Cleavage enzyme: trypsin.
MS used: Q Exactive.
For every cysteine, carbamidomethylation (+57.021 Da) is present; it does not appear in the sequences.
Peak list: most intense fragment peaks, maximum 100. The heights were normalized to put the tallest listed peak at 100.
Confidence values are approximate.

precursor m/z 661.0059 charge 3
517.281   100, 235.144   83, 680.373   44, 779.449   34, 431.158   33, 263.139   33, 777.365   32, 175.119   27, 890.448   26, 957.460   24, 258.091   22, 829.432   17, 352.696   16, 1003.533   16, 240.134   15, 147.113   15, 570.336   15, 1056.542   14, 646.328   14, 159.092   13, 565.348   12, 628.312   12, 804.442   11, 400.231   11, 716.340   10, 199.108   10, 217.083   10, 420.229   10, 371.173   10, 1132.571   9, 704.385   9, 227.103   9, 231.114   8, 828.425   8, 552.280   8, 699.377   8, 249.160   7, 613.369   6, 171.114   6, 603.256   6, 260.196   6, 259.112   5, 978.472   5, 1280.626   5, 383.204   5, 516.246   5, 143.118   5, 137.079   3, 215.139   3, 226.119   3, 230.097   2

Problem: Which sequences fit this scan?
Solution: VYLTDEKELIMEPCLK
Estimated confidence: near certain, 99%
Close rivals: -

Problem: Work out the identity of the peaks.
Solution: y1 (147.113) | y2 (260.196) | y3 (420.229) | y4 (517.281) | y5 (646.328) | y6 (777.365) | y7 (890.448) | y8 (1003.533) | y9 (1132.571) | b2 (263.139) | b8 (978.472) | y5-H2O (628.312) | a2 (235.144) | int. LT (215.139) | int. TD (217.083) | int. EP (227.103) | int. PC-CO (230.097) | int. PC (258.091) | int. PCL (371.173)
Another precursor seems to contribute: TPEAWLSHVEEEGLPQR, charge 3, m/z 659.99; its peaks: y1 (175.119) | b2 (199.108) | y3 (400.231) | y5 (570.336) | y6 (699.377) | y7 (828.425) | y8 (957.460) | y11 (1280.626)